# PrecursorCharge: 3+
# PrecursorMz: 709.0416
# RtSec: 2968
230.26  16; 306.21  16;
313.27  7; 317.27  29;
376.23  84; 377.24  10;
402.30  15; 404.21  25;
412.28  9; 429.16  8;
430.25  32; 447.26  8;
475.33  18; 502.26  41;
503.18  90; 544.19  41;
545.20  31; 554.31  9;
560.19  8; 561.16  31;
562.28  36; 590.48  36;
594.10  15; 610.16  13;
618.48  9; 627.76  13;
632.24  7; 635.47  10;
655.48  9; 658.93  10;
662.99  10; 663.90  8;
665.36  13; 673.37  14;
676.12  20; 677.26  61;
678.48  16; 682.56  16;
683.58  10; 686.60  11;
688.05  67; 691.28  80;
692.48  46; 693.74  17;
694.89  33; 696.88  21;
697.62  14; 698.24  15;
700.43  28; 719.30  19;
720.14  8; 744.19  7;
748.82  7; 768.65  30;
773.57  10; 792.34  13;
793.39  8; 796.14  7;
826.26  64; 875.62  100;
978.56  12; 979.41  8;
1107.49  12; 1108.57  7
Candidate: [+229.1629]-YTAQVDAEEK[+42.0106]EDVK[+229.1629]
P(correct): 99%
Chemical formula: C87[13C]8H151N19[15N]2O33; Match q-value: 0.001; Species: Homo sapiens; Measured neutral mass: 2124.103 Da; Order taken from the database: Y1-V5, D6-A7, E9-K10
Fragment matches: y1 376.23; y1 iso1 377.24; y2 475.33; b8^2 554.31; y3 590.48; y8^2 or b9-H2O^2 610.16; a4 665.36; b10-H2O^2 694.89; y4 719.30; y4 iso1 720.14; b11^2 768.65; b5 792.34; b5 iso1 793.39; b12^2 826.26; b13^2 875.62; b7 978.56; b7 iso1 979.41; b8 1107.49; b8 iso1 1108.57

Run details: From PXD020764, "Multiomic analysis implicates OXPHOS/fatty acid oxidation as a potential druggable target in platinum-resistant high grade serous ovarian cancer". Origin (species): Homo sapiens. Paired high grade serous ovarian cancer cell lines taken from three patients before and after acquiring platinum resistance were treated with carboplatin (8 and 24 hours) or vehicle, in biological triplicate, and profiled by multiomics to find pathways linked to resistance. These runs are the acetylome of the cell lines, multiplexed as six TMT-10plex groups, each with a pooled bridge channel. Conditions of this sample: material: cells; health: high grade serous ovarian cancer; extract: acetyl-lysine peptide enrichment (acetylome); multiplexed conditions: cell line pairs (platinum-sensitive and resistant), carboplatin 8 h, 24 h or vehicle, plus bridge channel. Cleavage enzyme: trypsin. Instrument used: Orbitrap Fusion. Fragmentation used: CID. The fragment scans are low resolution (about ±0.5 m/z).